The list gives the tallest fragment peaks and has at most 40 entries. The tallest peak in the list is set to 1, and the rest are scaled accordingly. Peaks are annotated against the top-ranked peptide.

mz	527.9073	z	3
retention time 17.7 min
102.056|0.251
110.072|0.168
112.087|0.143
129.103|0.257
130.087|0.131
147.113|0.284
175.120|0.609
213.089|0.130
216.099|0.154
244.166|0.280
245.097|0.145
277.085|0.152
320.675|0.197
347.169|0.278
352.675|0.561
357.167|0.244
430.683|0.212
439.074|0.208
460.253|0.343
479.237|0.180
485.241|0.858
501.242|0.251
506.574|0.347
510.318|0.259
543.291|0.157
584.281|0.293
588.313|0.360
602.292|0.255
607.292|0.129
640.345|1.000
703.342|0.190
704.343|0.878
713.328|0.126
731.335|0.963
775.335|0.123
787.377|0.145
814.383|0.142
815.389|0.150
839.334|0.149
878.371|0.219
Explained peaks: y6-CH4SO at 640.345, b7 at 731.335, y6 at 704.343, y1 at 175.120, y6²⁺ at 352.675, precursor-CH4SO³⁺ at 506.574, y4 at 460.253, b6-H2O at 584.281, y3 at 347.169, b6 at 602.292, imm E at 102.056, b5 at 501.242, b7-H2O²⁺ at 357.167, b8 at 878.371, b8-H2O²⁺ at 430.683, y6-CH4SO²⁺ at 320.675, a7 at 703.342, y5-CH4SO at 543.291, internal-GTG at 216.099, internal-EM(ox) at 277.085, internal-M(ox)P at 245.097, y7-CH4SO at 787.377, imm R-NH3 at 112.087, y5 at 607.292, b7-H2O at 713.328
Sequence: REGTGTEM(ox)PM(ox)IGDR (prob. 99%)
Mods: oxidation on M8 and oxidation on M10
Cleavages seen: 8 of 13
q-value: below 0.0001
Source protein: Peptidyl-prolyl cis-trans isomerase FKBP4 (FKBP4, Q02790)
Measured neutral mass: 1580.700 Da
Order not shown by the fragments: R1-G5, G12-D13

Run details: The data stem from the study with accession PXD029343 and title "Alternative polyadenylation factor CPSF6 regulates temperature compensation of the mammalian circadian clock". The sample was prepared from Homo sapiens. Experimental condition: strain: U-2 OS; material: cells. Protein digestion was performed with trypsin. Spectra were acquired by HCD fragmentation; the instrument was Q Exactive HF.